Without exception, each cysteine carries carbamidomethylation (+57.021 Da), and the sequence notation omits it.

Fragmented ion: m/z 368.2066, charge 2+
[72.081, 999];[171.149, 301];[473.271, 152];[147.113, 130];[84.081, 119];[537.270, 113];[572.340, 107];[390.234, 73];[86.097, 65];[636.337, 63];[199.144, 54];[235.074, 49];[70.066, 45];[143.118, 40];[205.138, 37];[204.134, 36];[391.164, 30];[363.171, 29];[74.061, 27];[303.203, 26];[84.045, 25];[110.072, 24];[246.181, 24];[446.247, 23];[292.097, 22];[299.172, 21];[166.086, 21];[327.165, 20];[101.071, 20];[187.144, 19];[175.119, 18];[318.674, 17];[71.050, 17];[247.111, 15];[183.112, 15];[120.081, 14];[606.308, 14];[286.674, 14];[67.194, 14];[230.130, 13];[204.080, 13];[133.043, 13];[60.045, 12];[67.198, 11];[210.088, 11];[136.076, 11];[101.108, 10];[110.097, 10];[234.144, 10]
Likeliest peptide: VVM[+15.9949]SGVK
Assignment confidence: 99%
Next best: nothing close
Modifications: oxidation on M3
Elemental formula: C31H58N8O10S
Mass error: -1.4 ppm
Cleavages seen: 6 of 6
Annotated peaks:
[72.081, 999] <imm. V>;[171.149, 301] <a2>;[473.271, 152] <y5-CH4SO>;[147.113, 130] <y1>;[84.081, 119] <imm. K-NH3>;[537.270, 113] <y5>;[572.340, 107] <y6-CH4SO>;[390.234, 73] <y4>;[86.097, 65] <n/a>;[636.337, 63] <y6>;[199.144, 54] <b2>;[235.074, 49] <M[+15.9949]S internal>;[70.066, 45] <n/a>;[143.118, 40] <n/a>;[205.138, 37] <n/a>;[204.134, 36] <n/a>;[391.164, 30] <VM[+15.9949]SG internal>;[363.171, 29] <n/a>;[74.061, 27] <n/a>;[303.203, 26] <y3>;[84.045, 25] <n/a>;[110.072, 24] <n/a>;[246.181, 24] <y2>;[446.247, 23] <n/a>;[292.097, 22] <M[+15.9949]SG internal>;[299.172, 21] <n/a>;[166.086, 21] <n/a>;[327.165, 20] <n/a>;[101.071, 20] <n/a>;[187.144, 19] <n/a>;[175.119, 18] <n/a>;[318.674, 17] <y6^2>;[71.050, 17] <n/a>;[247.111, 15] <VM[+15.9949] internal>;[183.112, 15] <n/a>;[120.081, 14] <n/a>;[606.308, 14] <n/a>;[286.674, 14] <y6-CH4SO^2>;[67.194, 14] <n/a>;[230.130, 13] <n/a>;[204.080, 13] <n/a>;[133.043, 13] <n/a>;[60.045, 12] <imm. S>;[67.198, 11] <n/a>;[210.088, 11] <n/a>;[136.076, 11] <n/a>;[101.108, 10] <imm. K>;[110.097, 10] <n/a>;[234.144, 10] <n/a>

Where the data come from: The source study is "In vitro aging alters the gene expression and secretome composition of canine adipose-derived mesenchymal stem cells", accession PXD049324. Source species: Canis lupus familiaris. 48 h serum-free DMEM conditioned medium; TCA/deoxycholate precipitation, DTT/IAA, trypsin digestion; EASY-nLC 1200 C18 2 h gradient; Q Exactive Plus DDA top-12. The protein sample was treated with trypsin for digestion. The instrument in this experiment was Q Exactive Plus.